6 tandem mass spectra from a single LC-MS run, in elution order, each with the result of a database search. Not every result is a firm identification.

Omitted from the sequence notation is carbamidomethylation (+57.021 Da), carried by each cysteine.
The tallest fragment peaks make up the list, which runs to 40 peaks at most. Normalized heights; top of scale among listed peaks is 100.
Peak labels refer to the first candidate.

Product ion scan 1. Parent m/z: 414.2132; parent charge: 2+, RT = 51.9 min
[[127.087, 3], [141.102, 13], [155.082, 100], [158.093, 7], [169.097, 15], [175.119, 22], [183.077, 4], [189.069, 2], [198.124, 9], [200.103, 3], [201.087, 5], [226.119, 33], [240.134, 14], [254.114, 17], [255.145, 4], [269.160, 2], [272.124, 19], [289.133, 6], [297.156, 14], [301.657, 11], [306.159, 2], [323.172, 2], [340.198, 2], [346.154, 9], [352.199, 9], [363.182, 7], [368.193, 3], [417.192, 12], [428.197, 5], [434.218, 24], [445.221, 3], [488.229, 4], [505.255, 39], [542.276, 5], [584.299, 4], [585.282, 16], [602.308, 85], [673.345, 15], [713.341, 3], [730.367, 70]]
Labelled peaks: 175.119 (y(1) +R), 306.159 (y(2) +M), 363.182 (y(3) +G), 434.218 (y(4) +A), 505.255 (y(5) +A), 602.308 (y(6) +P), 301.657 (y(6) 2+), 673.345 (y(7) +A), 730.367 (y(8) +G), 155.082 (b(2) +PG), 226.119 (b(3) +A), 323.172 (b(4) +P), 158.093 (y(1)-NH3), 289.133 (y(2)-NH3), 346.154 (y(3)-NH3), 417.192 (y(4)-NH3), 488.229 (y(5)-NH3), 585.282 (y(6)-NH3), 713.341 (y(8)-NH3), 127.087 (a(2)), 198.124 (a(3)), 141.102 (int(AP-CO)), 169.097 (int(AP)), 189.069 (int(GM)), 200.103 (int(AAG)), 240.134 (int(APA)), 297.156 (int(GAPA)), 428.197 (int(PAAGM))
First choice: PGAPAAGMR (very high, 99%)
Calculated monoisotopic mass: 826.4120 Da; Intensity explained: 88%; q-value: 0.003; Species: Mus musculus; Peptide ends: one end was not made by the enzyme; Residues whose order the peaks leave open: none

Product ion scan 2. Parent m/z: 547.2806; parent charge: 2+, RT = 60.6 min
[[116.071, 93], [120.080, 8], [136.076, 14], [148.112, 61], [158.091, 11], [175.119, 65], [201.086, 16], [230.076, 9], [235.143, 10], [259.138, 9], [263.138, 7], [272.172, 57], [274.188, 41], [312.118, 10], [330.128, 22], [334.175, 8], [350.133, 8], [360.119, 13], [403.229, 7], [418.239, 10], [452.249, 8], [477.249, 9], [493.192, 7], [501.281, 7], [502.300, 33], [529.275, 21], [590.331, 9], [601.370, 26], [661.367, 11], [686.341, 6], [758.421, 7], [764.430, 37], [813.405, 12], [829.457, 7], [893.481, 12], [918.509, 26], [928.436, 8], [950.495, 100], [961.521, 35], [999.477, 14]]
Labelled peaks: 175.119 (y(1) +R), 274.188 (y(2) +V), 403.229 (y(3) +E), 502.300 (y(4) +V), 601.370 (y(5) +V), 764.430 (y(6) +Y), 893.481 (y(7) +E), 950.495 (y(8) +G), 201.086 (b(2) +[Dimethyl]-DG), 330.128 (b(3) +E), 493.192 (b(4) +Y), 158.091 (y(1)-NH3), 312.118 (b(3)-H2O), 116.071 (a(1)), 235.143 (int(YV-CO)), 263.138 (int(YV)), 350.133 (int(GEY)), 136.076 (immonium Y)
First choice: [Dimethyl]-DGEYVVEVR (high, 90%)
Calculated monoisotopic mass: 1092.5451 Da; Intensity explained: 59%; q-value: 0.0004; Species: Mus musculus; Residues whose order the peaks leave open: none

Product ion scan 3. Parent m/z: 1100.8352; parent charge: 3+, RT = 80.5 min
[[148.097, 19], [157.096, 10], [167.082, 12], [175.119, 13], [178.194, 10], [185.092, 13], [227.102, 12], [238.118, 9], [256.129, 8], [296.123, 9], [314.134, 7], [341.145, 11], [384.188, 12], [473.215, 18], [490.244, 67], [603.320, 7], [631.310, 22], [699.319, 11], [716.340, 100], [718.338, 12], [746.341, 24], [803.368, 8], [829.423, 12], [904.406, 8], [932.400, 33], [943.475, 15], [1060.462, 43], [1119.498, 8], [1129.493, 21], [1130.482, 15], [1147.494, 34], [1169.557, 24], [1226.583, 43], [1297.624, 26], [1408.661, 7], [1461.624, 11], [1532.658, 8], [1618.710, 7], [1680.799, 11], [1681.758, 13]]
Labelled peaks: 175.119 (y(1) +R), 490.244 (y(4) +PMS), 716.340 (y(6) +PE), 829.423 (y(7) +I), 1169.557 (y(10) +PEN), 1226.583 (y(11) +G), 1297.624 (y(12) +A), 1680.799 (y(16)), 473.215 (y(4)-NH3), 699.319 (y(6)-NH3), 1408.661 (y(13)-NH3), 157.096 (int(SP-CO)), 167.082 (int(SP-H2O)), 185.092 (int(SP)), 227.102 (int(PE)), 238.118 (int(ASP-H2O)), 256.129 (int(ASP)), 296.123 (int(PSE-H2O)), 314.134 (int(PSE)), 341.145 (int(PEN)), 384.188 (int(PSAQ))
First choice: [Dimethyl]-M[Oxidation]ETAK[Dimethyl]DGEQSPSEASPSAQAGPENIPEPMSR (low, 40%); alternatively anything else (low, 60%)

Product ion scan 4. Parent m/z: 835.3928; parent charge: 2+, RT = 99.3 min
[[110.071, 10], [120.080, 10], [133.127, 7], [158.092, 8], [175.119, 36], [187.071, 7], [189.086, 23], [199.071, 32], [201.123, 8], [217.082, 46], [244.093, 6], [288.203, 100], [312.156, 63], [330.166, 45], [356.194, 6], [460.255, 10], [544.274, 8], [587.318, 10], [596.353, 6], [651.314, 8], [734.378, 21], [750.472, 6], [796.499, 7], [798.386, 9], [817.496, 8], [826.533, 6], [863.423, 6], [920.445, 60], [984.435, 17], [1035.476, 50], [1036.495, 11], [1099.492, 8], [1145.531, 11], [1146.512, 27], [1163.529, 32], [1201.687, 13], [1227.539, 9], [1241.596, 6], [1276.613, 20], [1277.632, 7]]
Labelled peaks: nothing assigned
First choice: unidentified

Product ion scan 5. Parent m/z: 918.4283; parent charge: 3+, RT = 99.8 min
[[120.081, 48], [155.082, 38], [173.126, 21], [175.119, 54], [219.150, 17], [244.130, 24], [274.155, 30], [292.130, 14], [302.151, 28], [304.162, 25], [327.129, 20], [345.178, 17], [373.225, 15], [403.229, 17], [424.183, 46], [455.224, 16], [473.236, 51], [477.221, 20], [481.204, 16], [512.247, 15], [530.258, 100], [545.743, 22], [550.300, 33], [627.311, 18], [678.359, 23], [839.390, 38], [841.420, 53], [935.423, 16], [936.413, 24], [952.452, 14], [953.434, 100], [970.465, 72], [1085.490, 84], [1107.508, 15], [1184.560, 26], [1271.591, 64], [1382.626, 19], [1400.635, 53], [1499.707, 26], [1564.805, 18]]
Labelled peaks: 175.119 (y(1) +R), 304.162 (y(2) +E), 403.229 (y(3) +V), 550.300 (y(4) +F), 678.359 (y(5) +Q), 841.420 (y(6) +Y), 970.465 (y(7) +E), 1085.490 (y(8) +D), 1184.560 (y(9) +V), 1271.591 (y(10) +S), 1400.635 (y(11) +E), 1499.707 (y(12) +V), 244.130 (b(2) +[Dimethyl]-SQ), 345.178 (b(3) +T), 473.236 (b(4) +Q), 530.258 (b(5) +G), 627.311 (b(6) +P), 839.390 (b(8) +PD), 953.434 (b(9) +N), 1107.508 (b(11) +PG), 952.452 (y(7)-H2O), 477.221 (y(7)-NH3 2+), 1382.626 (y(11)-H2O), 455.224 (b(4)-H2O), 512.247 (b(5)-H2O), 935.423 (b(9)-H2O), 936.413 (b(9)-NH3), 155.082 (int(GP)), 292.130 (int(YQ)), 302.151 (int(PGF)), 327.129 (int(PDN)), 424.183 (int(PPDN)), 481.204 (int(PDNPG)), 120.081 (immonium F)
First choice: [Dimethyl]-SQTQGPPDNPGFVESVDEYQFVER (high, 90%)
Calculated monoisotopic mass: 2752.2617 Da; Intensity explained: 91%; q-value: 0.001; Species: Mus musculus; Residues whose order the peaks leave open: S1-Q2, P7-D8, P10-G11

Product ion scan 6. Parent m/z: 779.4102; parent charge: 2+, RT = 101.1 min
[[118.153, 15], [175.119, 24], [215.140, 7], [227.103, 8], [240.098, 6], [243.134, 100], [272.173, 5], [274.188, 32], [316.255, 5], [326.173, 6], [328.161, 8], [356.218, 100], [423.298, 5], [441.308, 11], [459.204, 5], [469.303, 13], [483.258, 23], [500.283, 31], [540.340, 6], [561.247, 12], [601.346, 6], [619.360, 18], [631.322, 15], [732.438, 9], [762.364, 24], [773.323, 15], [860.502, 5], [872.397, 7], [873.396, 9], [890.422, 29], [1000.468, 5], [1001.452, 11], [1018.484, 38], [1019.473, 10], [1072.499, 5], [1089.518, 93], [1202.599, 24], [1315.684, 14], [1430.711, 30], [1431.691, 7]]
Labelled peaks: nothing assigned
First choice: no reliable match

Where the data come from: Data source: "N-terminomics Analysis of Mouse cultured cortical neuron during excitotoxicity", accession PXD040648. The sample under study is from Mus musculus. The study asks which neuronal proteins are proteolytically processed during glutamate-induced excitotoxicity, using N-terminomics (TAILS) on cultured mouse cortical neurons. Untreated neurons and neurons treated with 100 µM glutamate, with or without 20 µM calpeptin, for 30 or 240 min were differentially dimethyl-labelled and combined 1:1, in three biological replicates. These runs appear to be fractions of a calpeptin plus glutamate, 240 min, replicate 3 mix. Sample details: strain: C57BL/6; material: primary cortical neurons (embryonic, 7 days in vitro); medium: neurobasal medium with B27; extract: N-terminal peptide enrichment (TAILS); fraction: fraction 1. The proteins underwent trypsin digestion. The instrument in this experiment was LTQ Orbitrap; ions were fragmented by HCD.